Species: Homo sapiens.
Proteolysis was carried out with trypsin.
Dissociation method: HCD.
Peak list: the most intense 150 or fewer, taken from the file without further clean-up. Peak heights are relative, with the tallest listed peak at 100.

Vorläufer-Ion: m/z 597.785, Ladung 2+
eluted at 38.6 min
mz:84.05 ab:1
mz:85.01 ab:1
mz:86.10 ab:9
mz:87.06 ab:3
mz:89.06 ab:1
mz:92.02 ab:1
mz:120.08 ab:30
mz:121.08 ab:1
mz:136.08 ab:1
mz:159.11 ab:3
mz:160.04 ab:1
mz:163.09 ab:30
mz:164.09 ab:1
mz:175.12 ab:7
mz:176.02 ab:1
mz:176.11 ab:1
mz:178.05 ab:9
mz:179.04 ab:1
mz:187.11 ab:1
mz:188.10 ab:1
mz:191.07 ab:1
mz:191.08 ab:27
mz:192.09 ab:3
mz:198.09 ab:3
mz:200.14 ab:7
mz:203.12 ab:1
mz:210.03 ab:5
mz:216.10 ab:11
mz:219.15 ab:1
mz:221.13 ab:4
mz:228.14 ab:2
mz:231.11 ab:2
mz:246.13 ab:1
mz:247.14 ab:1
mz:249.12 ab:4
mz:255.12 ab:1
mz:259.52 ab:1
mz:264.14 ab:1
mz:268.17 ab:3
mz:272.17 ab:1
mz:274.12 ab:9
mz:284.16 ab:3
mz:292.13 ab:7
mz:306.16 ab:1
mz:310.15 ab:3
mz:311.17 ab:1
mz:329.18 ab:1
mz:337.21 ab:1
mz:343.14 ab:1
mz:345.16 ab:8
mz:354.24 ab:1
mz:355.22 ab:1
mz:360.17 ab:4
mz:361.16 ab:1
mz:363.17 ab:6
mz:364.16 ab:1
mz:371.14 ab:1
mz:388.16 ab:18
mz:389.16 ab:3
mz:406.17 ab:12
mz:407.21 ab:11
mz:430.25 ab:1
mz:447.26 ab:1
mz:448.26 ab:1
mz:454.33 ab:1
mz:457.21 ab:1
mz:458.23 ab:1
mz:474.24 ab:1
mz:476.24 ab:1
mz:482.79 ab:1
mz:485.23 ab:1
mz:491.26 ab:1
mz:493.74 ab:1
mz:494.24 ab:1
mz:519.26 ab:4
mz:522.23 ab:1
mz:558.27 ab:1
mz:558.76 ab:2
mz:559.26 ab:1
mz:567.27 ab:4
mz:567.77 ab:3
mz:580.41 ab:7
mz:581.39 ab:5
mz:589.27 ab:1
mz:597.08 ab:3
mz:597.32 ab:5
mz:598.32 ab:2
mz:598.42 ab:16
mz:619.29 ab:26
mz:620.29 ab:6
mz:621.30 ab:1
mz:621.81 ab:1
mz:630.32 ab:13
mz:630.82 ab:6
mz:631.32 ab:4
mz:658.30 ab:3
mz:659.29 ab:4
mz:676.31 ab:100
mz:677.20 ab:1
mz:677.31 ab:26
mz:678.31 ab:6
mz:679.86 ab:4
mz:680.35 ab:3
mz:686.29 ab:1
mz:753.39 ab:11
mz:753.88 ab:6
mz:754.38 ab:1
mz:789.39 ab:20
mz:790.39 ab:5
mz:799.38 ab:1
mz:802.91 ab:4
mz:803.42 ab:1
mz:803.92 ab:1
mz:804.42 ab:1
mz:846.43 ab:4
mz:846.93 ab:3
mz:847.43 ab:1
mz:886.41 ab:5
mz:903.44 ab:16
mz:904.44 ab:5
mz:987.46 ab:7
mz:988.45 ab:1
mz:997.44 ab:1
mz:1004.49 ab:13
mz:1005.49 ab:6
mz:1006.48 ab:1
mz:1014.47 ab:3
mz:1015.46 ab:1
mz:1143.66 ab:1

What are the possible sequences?
(carb)-FTNIGPDTMR
Conf.: 90%

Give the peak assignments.
86.10 -> L/I immonium, 87.06 -> N immonium, 120.08 -> F immonium, 121.08 -> F immonium M+1, 163.09 -> a1, 164.09 -> a1 M+1, 175.12 -> y1, 188.10 -> int TN-CO, 191.08 -> b1, 192.09 -> b1 M+1, 198.09 -> int TN-H2O, 200.14 -> int NI-CO, 216.10 -> int TN, 228.14 -> int NI, 264.14 -> a2, 268.17 -> int IGP, 274.12 -> b2-H2O, 292.13 -> b2, 306.16 -> y2, 310.15 -> y5 2+, 311.17 -> int TNI-H2O, 329.18 -> int TNI, 388.16 -> b3-H2O, 406.17 -> b3, 407.21 -> y3, 491.26 -> a4, 493.74 -> y9-H2O 2+, 519.26 -> b4, 522.23 -> y4, 558.27 -> b5-H2O, 589.27 -> prec-NH3 2+, 619.29 -> y5, 620.29 -> y5 M+1, 658.30 -> y6-H2O, 659.29 -> y6-NH3, 676.31 -> y6, 677.31 -> y6 M+1, 678.31 -> y6 M+2, 789.39 -> y7, 790.39 -> y7 M+1, 886.41 -> y8-NH3, 903.44 -> y8, 904.44 -> y8 M+1, 987.46 -> y9-NH3, 1004.49 -> y9, 1005.49 -> y9 M+1, 1006.48 -> y9 M+2

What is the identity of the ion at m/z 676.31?
The m/z 676.31 peak is y6, meaning the last 6 residues (GPDTMR), charge 1+.

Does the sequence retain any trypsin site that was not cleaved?
No missed sites.

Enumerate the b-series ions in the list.
b1, b2, b3 and b4.

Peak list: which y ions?
y1, y2, y3, y4, y5, y6, y7, y8 and y9.